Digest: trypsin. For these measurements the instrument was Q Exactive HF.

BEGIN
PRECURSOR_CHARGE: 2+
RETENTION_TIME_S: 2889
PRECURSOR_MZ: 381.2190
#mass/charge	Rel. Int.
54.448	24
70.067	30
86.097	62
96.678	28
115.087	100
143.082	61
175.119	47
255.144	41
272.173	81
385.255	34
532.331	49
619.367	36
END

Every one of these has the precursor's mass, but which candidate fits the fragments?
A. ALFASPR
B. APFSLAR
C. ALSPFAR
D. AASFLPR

The answer is D. b and y ions matched to peaks: 2 for A, 1 for B, 1 for C and 6 for D.

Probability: 0.99
Assignments: 115.087 -> a2, 272.173 -> y2, 86.097 -> Imm-L/I, 143.082 -> b2, 532.331 -> y4, 175.119 -> y1, 255.144 -> y2-NH3, 619.367 -> y5, 385.255 -> y3, 70.067 -> Imm-P